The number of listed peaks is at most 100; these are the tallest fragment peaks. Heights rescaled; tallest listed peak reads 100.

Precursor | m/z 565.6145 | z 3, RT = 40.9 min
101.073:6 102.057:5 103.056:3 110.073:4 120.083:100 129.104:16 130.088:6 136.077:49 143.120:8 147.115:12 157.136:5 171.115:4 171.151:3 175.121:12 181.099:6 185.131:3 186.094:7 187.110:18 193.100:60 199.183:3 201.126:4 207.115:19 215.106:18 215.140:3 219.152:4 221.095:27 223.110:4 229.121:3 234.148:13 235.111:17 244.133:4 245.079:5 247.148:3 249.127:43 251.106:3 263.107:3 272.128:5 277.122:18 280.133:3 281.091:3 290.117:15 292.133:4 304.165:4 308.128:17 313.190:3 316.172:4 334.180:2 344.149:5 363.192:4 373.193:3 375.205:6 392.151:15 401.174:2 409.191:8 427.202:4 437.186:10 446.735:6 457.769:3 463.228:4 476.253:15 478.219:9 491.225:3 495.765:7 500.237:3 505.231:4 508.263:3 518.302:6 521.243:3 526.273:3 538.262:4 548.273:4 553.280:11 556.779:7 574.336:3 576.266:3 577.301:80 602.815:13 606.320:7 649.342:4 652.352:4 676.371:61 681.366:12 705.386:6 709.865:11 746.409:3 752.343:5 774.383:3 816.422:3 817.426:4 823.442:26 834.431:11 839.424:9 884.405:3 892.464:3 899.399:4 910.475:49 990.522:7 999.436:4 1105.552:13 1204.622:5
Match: FEDVVDGVEVKN[Deamidated]ESK
Confidence in the match: near certain
PTMs: deamidation on N12 | Formula: C73H115N17O29 | Precursor mass error: +10.0 ppm | Backbone bonds with an ion: 13 of 14 | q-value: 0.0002
Interpreted peaks: 102.057 imm. E | 120.083 imm. F | 129.104 y(1)-H2O | 130.088 y(1)-NH3 | 147.115 y(1) | 234.148 y(2) | 249.127 a(2) | 272.128 int(VDG) | 277.122 b(2) | 344.149 int(EDV) | 363.192 y(3) | 392.151 b(3) | 401.174 int(DGVE) | 463.228 a(4) | 478.219 y(4) | 491.225 b(4) | 495.765 y(9)++ | 553.280 y(10)++ | 602.815 y(11)++ | 606.320 y(5) | 652.352 y(12)++ | 705.386 y(6) | 709.865 y(13)++ | 774.383 y(14)++ | 816.422 y(7)-H2O | 834.431 y(7) | 990.522 y(9) | 1105.552 y(10) | 1204.622 y(11)

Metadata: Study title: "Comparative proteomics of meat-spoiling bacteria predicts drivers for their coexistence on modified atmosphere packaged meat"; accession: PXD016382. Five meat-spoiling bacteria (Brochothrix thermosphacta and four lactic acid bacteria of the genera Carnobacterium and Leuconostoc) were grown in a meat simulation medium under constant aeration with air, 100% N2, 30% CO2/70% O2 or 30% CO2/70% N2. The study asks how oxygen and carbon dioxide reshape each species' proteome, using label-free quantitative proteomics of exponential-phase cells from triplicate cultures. Sample conditions: material: bacterial cells; medium: meat simulation medium; time: exponential growth phase. Protein cleavage by trypsin. The mass spectrometer used was Q Exactive HF-X, with HCD as the fragmentation method.